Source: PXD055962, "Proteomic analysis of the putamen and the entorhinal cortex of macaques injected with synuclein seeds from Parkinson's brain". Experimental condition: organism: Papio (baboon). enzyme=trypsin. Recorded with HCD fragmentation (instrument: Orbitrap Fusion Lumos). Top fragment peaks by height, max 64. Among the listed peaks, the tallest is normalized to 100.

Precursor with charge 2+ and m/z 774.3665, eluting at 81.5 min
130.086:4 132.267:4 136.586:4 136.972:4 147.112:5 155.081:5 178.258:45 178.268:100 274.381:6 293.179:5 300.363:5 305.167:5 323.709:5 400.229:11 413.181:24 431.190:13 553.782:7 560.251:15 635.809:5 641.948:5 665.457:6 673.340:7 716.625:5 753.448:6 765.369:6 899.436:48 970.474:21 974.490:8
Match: (pyro)-QAFTFAPESWPQR
Match confidence: highly likely, 90%
Other contenders: none in contention
Formula: C73H98N18O20
Calculated monoisotopic mass: 1546.7205 Da
Explained intensity: 38%
Backbone bonds with an ion: 5 of 12
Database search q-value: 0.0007
Protein match: Reticulon (RTN3, A0A2I3LIZ9)
Interpreted peaks:
400.229 → y3+
673.340 → y5+
899.436 → y7+
970.474 → y8+
431.190 → b4+
413.181 → b4-H2O+
560.251 → b5-H2O+
155.081 → a2+